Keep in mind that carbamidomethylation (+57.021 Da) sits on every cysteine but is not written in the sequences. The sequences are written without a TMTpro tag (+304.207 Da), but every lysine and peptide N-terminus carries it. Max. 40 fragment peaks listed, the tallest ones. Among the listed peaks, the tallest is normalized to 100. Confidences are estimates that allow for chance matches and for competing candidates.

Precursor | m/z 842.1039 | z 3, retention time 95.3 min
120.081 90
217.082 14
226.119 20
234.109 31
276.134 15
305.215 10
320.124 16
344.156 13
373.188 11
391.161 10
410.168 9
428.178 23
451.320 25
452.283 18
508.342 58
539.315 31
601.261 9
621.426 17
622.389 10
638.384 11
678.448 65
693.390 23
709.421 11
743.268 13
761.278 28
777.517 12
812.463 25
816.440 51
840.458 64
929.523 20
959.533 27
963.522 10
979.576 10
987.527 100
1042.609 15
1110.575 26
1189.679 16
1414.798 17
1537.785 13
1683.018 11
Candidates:
  FSPGFFPGTGDMSDVGLGK, 99%
Precursor mass error: -2.6 ppm
Cleavages seen: 11 of 18
Protein: Histone deacetylase 8 (Hdac8, B1WC68)
Organism: Rattus norvegicus
Order not shown by the fragments: P3-G4, P7-M12, S13-D14
Fragment ions: 451.32 (y1), 508.34 (y2), 621.43 (y3), 678.45 (y4), 777.52 (y5), 979.58 (y7), 1537.79 (y13), 452.28 (b1), 539.32 (b2), 693.39 (b4), 840.46 (b5), 987.53 (b6), 812.46 (a5), 959.53 (a6), 428.18 (int PGTGD), 120.08 (F immonium), 305.22 (intact tag)
Another precursor seems to contribute: LGYAGNTEPQFIIPSCIAIR [z=3] - 638.38 (b3), 709.42 (b4), 816.44 (y7), 929.52 (y8), 1042.61 (y9), 1110.58 (b8), 1189.68 (y10), 1414.80 (y12)

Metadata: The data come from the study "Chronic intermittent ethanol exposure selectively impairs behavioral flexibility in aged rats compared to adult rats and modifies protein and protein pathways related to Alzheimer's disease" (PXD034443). Sample species: Rattus norvegicus. Conditions of this sample: material: hippocampus; time: young adult (8 weeks old at start); tmt mix: ethanol gavage and water gavage rats; fraction: 12. For digestion, trypsin was used. MS instrument: Q Exactive HF.